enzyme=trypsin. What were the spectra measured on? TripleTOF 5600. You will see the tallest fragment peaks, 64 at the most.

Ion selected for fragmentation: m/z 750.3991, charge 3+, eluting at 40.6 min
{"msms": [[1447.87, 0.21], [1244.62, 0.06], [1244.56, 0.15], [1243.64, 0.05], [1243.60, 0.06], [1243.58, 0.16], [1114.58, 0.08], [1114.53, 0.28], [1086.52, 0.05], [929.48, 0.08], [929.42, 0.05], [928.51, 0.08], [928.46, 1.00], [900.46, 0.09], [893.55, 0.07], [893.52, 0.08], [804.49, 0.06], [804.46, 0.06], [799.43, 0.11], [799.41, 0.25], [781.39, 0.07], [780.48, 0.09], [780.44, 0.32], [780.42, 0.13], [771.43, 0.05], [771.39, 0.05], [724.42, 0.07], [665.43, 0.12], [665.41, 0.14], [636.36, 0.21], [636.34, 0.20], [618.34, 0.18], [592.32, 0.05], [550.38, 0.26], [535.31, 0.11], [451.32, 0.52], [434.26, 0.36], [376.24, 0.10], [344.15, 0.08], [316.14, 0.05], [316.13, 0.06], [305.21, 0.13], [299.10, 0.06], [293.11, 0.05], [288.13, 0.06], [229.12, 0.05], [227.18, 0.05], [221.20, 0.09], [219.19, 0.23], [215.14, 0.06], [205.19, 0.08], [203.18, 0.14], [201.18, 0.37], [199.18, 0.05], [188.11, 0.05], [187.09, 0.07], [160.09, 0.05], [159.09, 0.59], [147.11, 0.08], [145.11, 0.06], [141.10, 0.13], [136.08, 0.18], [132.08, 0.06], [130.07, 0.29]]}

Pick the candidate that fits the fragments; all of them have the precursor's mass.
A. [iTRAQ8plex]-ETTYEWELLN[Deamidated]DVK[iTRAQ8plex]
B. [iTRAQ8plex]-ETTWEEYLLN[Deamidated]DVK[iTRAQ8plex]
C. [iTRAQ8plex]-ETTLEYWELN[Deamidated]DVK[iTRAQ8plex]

A; [iTRAQ8plex]-ETTYEWELLN[Deamidated]DVK[iTRAQ8plex]. Matching the b and y ions to the spectrum gives 12 for A, 9 for B and 8 for C.

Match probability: 99%
Ions assigned: b5 (928.46) | immonium W (159.09) | y1 (451.32) | b1 (434.26) | y4 (780.44) | b6 (1114.53) | y2 (550.38) | b4 (799.41) | b3 (636.36) | immonium Y (136.08) | b3-H2O (618.34) | b7 (1243.58) | y3 (665.41) | b2 (535.31) | a5 (900.46) | y5 (893.52) | internal-LN[Deamidated]D (344.15) | b4-H2O (781.39) | internal-EW (316.13) | internal-EW-CO (288.13) | internal-LN[Deamidated] (229.12) | internal-YE (293.11) | internal-LL (227.18)